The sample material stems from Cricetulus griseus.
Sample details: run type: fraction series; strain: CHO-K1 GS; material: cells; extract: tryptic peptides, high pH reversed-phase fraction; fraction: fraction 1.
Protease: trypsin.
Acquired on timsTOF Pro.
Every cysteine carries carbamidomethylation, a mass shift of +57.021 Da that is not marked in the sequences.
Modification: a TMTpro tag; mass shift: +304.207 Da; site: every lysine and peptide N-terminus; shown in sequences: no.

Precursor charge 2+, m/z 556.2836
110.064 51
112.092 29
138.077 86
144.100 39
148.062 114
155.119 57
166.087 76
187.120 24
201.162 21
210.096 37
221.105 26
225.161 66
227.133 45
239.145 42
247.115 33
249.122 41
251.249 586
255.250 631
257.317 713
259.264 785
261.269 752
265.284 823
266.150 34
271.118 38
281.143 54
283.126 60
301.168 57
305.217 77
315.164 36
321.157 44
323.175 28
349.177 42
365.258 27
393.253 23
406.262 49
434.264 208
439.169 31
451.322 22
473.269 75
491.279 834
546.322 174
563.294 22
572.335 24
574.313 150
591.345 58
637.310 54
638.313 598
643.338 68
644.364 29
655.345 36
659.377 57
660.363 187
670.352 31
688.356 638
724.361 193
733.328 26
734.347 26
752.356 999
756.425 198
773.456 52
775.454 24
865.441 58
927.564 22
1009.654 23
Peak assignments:
* 148.062 = y_1
* 491.279 = b_2
* 638.313 = b_3
* 752.356 = b_4
* 865.441 = b_5
* 473.269 = b_2-H2O
* 574.313 = b_3-CH4SO
* 688.356 = b_4-CH4SO
* 734.347 = b_4-H2O
* 406.262 = a_1
* 724.361 = a_4
* 305.217 = tag ion
Assignment: EGM(ox)NIVE, probability 0.99
Calculated monoisotopic mass: 1110.5552 Da; Mass error: -2.3 ppm; Bond coverage: 5 of 6; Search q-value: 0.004; Cleavage: one end was not made by the enzyme; Order not shown by the fragments: E1-G2